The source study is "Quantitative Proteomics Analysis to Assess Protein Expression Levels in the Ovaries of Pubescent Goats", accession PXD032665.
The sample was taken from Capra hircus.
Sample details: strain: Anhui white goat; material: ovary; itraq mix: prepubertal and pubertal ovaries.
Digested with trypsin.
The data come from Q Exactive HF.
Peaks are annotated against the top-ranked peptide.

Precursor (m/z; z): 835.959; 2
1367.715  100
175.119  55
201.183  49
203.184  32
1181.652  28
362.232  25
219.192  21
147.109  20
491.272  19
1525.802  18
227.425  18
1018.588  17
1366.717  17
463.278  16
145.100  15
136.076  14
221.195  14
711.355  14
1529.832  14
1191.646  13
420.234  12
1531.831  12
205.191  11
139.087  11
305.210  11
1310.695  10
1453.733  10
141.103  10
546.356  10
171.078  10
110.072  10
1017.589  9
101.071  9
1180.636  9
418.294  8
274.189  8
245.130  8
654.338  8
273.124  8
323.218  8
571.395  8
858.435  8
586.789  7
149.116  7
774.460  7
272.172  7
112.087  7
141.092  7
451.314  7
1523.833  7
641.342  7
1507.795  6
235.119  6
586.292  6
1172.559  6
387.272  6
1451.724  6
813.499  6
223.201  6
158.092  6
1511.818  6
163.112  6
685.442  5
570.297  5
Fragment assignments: 175.119 is y1 +R | 274.189 is y2 +V | 387.272 is y3 +I | 571.395 is y5 +AL | 685.442 is y6 +N | 813.499 is y7 +Q | 1017.589 is y9 +GF | 1180.636 is y10 +Y | 362.232 is b1 +(itraq8)-G | 491.272 is b2 +E | 654.338 is b3 +Y | 711.355 is b4 +G | 858.435 is b5 +F | 158.092 is y1-NH3 | 463.278 is a2 | 101.071 is imm Q | 112.087 is imm R-NH3 | 136.076 is imm Y
Leading candidate: (itraq8)-GEYGFQNALIVR
Estimated probability: 99%
PTMs: an iTRAQ 8-plex tag on the N-terminus
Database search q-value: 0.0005
Observed mass: 1669.903 Da
Cleavage: one end was not made by the enzyme